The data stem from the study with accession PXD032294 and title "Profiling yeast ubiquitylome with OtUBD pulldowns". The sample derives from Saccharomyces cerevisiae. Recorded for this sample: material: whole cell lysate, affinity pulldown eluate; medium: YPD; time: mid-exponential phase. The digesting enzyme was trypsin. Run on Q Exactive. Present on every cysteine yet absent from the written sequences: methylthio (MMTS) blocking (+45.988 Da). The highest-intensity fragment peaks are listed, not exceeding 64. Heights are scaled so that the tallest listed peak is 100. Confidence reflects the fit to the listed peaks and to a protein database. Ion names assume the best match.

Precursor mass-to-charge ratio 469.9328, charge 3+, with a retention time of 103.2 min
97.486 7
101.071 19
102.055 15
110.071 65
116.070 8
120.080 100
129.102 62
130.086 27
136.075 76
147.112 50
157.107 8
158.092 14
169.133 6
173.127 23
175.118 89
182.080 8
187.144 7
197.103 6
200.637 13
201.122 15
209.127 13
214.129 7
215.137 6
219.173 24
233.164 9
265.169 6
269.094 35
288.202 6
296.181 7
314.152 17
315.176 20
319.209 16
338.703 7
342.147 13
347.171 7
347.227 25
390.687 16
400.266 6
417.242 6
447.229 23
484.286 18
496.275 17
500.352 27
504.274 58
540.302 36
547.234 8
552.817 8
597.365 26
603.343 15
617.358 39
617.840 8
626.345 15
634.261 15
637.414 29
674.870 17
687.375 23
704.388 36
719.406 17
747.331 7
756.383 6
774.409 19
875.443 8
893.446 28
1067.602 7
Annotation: 175.118 is y1 | 417.242 is y3 | 209.127 is y3 2+ | 504.274 is y4 | 617.358 is y5 | 626.345 is y10 2+ | 157.107 is b2 2+ | 704.388 is b5 | 496.275 is b8 2+ | 552.817 is b9 2+ | 158.092 is y1-NH3 | 296.181 is b2-NH3 | 540.302 is b4-NH3 | 687.375 is b5-NH3 | 774.409 is b6-NH3 | 102.055 is imm. E | 120.080 is imm. F
Assignment: RRPFFSLSLER
Assignment confidence: confident, 99%
Modified residues: none | Chemical formula: C64H102N20O16 | Precursor error: -1.2 ppm | Share of listed intensity explained: 37% | Protein: Endoplasmic reticulum mannosyl-oligosaccharide 1,2-alpha-mannosidase (MNS1, P32906) | Organism: Saccharomyces cerevisiae | Residues the ladder does not order: P3-F5